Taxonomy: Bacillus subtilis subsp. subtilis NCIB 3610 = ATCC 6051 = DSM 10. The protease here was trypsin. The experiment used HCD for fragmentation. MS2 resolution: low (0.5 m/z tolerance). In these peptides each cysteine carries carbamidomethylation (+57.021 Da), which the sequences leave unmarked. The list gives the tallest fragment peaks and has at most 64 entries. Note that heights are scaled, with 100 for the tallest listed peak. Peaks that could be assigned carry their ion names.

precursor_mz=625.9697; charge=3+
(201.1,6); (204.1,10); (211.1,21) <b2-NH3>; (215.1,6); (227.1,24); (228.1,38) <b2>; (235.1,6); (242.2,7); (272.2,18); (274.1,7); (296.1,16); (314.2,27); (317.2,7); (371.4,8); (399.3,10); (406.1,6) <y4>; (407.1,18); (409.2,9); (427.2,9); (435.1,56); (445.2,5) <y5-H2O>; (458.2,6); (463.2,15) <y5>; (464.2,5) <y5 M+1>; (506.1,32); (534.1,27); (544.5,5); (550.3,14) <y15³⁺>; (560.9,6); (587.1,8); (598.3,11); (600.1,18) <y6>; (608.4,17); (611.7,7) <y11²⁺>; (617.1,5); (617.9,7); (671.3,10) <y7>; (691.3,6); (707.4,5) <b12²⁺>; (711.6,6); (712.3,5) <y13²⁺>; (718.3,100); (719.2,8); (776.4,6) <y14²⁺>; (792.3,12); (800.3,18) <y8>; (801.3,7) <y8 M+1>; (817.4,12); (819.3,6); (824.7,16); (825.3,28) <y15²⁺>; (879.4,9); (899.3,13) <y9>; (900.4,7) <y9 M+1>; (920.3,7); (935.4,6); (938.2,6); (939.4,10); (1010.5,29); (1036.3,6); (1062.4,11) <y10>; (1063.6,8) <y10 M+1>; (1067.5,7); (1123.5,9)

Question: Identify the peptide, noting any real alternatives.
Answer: VQPESICYVEAHGTGTK
Probability: 0.99

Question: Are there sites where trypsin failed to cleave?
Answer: None were missed.

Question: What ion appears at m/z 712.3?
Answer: The peak at m/z 712.3 comes from y13²⁺, that is, the last 13 residues (SICYVEAHGTGTK), charge 2+.